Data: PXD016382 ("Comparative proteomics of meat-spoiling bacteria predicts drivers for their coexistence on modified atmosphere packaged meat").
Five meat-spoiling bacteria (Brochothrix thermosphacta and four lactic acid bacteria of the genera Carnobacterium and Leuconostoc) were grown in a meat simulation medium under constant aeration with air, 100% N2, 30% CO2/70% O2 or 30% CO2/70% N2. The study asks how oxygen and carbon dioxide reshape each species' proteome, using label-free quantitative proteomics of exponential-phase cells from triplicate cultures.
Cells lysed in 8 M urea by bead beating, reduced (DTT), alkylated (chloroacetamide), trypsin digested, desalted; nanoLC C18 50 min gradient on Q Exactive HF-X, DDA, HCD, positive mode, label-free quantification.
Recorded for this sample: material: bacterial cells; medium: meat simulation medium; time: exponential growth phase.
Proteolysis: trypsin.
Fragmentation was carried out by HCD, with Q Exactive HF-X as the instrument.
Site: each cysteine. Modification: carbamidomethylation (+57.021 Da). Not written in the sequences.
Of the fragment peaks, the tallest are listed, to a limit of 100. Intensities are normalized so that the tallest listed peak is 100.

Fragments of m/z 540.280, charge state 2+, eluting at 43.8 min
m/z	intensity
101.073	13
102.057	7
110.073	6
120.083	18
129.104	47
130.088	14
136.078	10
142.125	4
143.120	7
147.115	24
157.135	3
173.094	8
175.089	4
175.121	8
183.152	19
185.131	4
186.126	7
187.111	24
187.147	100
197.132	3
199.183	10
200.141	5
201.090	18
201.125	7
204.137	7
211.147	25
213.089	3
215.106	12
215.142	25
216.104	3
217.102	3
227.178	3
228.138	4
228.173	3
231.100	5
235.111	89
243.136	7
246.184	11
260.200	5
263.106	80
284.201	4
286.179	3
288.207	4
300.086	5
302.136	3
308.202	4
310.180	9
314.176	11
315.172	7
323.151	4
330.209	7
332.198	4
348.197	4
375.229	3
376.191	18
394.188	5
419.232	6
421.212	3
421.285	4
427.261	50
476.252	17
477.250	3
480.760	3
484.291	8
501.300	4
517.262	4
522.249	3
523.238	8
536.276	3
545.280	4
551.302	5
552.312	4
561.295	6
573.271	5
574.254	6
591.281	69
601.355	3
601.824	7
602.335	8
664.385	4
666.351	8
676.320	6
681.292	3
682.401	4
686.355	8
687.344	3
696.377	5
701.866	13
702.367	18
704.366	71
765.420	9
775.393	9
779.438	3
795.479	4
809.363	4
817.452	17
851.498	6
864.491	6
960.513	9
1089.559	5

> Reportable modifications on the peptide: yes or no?
Yes. Mods: deamidation on N5.

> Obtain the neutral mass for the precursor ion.
Take the m/z, subtract 1.00728, multiply what remains by 2, and you get 1078.545 Da.

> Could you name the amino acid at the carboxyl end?
K = lysine.

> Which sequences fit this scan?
{"DFILN[+0.9840]GSQGK": "99%"}

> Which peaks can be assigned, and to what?
147.115 is y1 | 204.137 is y2 | 332.198 is y3 | 419.232 is y4 | 476.252 is y5 | 591.281 is y6 | 704.366 is y7 | 817.452 is y8 | 263.106 is b2 | 376.191 is b3 | 129.104 is y1-H2O | 130.088 is y1-NH3 | 186.126 is y2-H2O | 187.111 is y2-NH3 | 315.172 is y3-NH3 | 573.271 is y6-H2O | 574.254 is y6-NH3 | 686.355 is y7-H2O | 687.344 is y7-NH3 | 235.111 is a2 | 348.197 is a3 | 199.183 is int(IL-CO) | 227.178 is int(IL) | 101.073 is imm(Q) | 120.083 is imm(F)